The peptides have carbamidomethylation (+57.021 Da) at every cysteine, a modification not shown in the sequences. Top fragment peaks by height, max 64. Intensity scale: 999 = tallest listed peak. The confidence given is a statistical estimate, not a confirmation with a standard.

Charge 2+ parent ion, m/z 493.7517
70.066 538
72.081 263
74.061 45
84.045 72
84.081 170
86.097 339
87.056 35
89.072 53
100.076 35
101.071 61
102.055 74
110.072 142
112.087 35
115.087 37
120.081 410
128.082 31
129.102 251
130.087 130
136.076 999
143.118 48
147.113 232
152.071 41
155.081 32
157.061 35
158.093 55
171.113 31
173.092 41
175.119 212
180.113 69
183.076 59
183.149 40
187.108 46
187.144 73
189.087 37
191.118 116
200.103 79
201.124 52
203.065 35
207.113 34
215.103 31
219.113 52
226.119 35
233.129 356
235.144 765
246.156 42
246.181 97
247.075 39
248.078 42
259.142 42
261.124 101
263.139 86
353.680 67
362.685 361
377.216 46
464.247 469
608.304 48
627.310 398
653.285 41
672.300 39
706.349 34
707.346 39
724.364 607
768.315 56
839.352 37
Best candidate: YVPYSTTR 0.99
Mods: none
Theoretical neutral mass: 985.4869 Da
Error: +2.0 ppm
Precursor neutral mass: 985.489 Da
Order not fixed by the main ion series: Y1-V2
Ion assignments:
175.12,y1 +R
377.22,y3 +TT
464.25,y4 +S
627.31,y5 +Y
724.36,y6 +P
362.69,y6²⁺
263.14,b2 +YV
158.09,y1-NH3
259.14,y2-NH3
706.35,y6-H2O
353.68,y6-H2O²⁺
235.14,a2
189.09,internal ST
233.13,internal PY-CO
261.12,internal PY
70.07,imm. P
72.08,imm. V
74.06,imm. T
112.09,imm. R-NH3
136.08,imm. Y

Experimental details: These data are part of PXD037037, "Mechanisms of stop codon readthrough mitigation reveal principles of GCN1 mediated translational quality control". The study's record names Caenorhabditis elegans and Homo sapiens. The proteins had been digested by trypsin. Data were collected with HCD fragmentation on Q Exactive HF.